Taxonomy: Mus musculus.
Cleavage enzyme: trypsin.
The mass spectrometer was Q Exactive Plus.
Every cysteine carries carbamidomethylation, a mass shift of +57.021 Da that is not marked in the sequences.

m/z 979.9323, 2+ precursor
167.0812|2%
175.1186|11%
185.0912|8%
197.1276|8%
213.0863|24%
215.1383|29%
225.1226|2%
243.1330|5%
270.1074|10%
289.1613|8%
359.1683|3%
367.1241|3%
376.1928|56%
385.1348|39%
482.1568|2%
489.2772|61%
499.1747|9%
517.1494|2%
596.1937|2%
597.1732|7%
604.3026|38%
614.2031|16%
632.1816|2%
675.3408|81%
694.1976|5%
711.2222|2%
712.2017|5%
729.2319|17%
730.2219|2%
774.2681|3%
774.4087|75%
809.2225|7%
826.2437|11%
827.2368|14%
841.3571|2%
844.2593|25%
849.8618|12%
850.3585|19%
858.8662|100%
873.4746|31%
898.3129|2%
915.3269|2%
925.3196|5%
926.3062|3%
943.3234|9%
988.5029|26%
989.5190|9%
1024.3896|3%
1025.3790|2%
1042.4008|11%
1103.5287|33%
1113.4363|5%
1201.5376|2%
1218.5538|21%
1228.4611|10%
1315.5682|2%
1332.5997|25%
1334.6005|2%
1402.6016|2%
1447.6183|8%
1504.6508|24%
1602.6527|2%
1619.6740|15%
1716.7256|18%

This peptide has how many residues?
The peptide is 18 residues long.

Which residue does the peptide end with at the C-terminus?
That is arginine (R).

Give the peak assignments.
y1 175.1186
y2 289.1613
y3 376.1928
y4 489.2772
y5 604.3026
y6 675.3408
y7 774.4087
y8 873.4746
y9 988.5029
y10 1103.5287
y11 1218.5538
y12 1332.5997
y13 1447.6183
y14 1504.6508
y15 1619.6740
y16 1716.7256
y16²⁺ 858.8662
b2 243.1330
y3-NH3 359.1683
y11-NH3 1201.5376
y12-NH3 1315.5682
y15-NH3 1602.6527
y16-H2O²⁺ 849.8618
y16-NH3²⁺ 850.3585
b2-H2O 225.1226
a2 215.1383
int. PD-CO 185.0912
int. PD 213.0863
int. PDG 270.1074
int. PDGD 385.1348
int. PDGDN 499.1747
int. PDGDND 614.2031

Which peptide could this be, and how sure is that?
{"ELPDGDNDDDVVADISNR": "99%"}

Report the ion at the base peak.
Peak m/z 858.8662 -> y16²⁺: the last 16 residues (PDGDNDDDVVADISNR), charge 2+.

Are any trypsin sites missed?
No missed sites.

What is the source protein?
Scinderin (Scin, Q60604), residues 229 to 246.

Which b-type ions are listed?
b2.